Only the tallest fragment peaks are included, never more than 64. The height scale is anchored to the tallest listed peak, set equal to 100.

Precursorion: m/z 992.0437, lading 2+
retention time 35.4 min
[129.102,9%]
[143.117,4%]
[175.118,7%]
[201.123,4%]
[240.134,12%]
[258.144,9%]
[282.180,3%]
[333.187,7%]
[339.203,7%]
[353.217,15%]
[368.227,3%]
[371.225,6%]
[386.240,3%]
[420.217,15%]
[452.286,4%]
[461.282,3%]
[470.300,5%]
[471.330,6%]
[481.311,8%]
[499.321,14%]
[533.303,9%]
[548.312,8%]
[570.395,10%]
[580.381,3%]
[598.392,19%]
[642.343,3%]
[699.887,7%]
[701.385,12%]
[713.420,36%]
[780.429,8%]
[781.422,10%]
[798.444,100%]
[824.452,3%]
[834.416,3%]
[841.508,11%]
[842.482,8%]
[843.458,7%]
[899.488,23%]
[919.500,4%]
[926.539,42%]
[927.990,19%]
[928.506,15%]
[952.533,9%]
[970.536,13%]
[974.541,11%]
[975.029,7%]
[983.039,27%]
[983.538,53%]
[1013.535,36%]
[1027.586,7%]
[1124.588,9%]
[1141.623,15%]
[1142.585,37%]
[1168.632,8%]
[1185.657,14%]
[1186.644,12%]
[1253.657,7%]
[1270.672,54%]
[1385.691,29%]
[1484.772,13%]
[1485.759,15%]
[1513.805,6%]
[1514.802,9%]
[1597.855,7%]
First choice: KGLSLVDKENTPPALSGTR (prob. 0.99)
Mods: none
Chemical formula: C85H147N25O29
Calculated mass: 1982.0797 Da
Precursor mass error: -3.4 ppm
Matched intensity: 74%
Organism: Homo sapiens
Measured neutral mass: 1982.073 Da
Residues the ladder does not order: G2-S4, P13-A14, G17-T18
Explained peaks:
[129.102,9%] (unassigned)
[143.117,4%] (unassigned)
[175.118,7%] (y1)
[201.123,4%] (int(LS))
[240.134,12%] (int(KE-H2O))
[258.144,9%] (int(KE))
[282.180,3%] (b3-NH3)
[333.187,7%] (y3)
[339.203,7%] (unassigned)
[353.217,15%] (unassigned)
[368.227,3%] (b4-H2O)
[371.225,6%] (int(GLSL))
[386.240,3%] (b4)
[420.217,15%] (y4)
[452.286,4%] (unassigned)
[461.282,3%] (unassigned)
[470.300,5%] (unassigned)
[471.330,6%] (a5)
[481.311,8%] (b5-H2O)
[499.321,14%] (b5)
[533.303,9%] (y5)
[548.312,8%] (unassigned)
[570.395,10%] (a6)
[580.381,3%] (b6-H2O)
[598.392,19%] (b6)
[642.343,3%] (unassigned)
[699.887,7%] (unassigned)
[701.385,12%] (y7)
[713.420,36%] (b7)
[780.429,8%] (y8-H2O)
[781.422,10%] (y8-NH3)
[798.444,100%] (y8)
[824.452,3%] (unassigned)
[834.416,3%] (unassigned)
[841.508,11%] (b8)
[842.482,8%] (unassigned)
[843.458,7%] (unassigned)
[899.488,23%] (y9)
[919.500,4%] (y18-NH3++)
[926.539,42%] (unassigned)
[927.990,19%] (y18++)
[928.506,15%] (unassigned)
[952.533,9%] (b9-H2O)
[970.536,13%] (unassigned)
[974.541,11%] (unassigned)
[975.029,7%] (unassigned)
[983.039,27%] (parent-H2O++)
[983.538,53%] (parent-NH3++)
[1013.535,36%] (y10)
[1027.586,7%] (unassigned)
[1124.588,9%] (y11-H2O)
[1141.623,15%] (unassigned)
[1142.585,37%] (y11)
[1168.632,8%] (b11-NH3)
[1185.657,14%] (b11)
[1186.644,12%] (unassigned)
[1253.657,7%] (y12-NH3)
[1270.672,54%] (y12)
[1385.691,29%] (y13)
[1484.772,13%] (y14)
[1485.759,15%] (unassigned)
[1513.805,6%] (unassigned)
[1514.802,9%] (unassigned)
[1597.855,7%] (y15)

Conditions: Material from Homo sapiens was analysed. Fragmentation by HCD.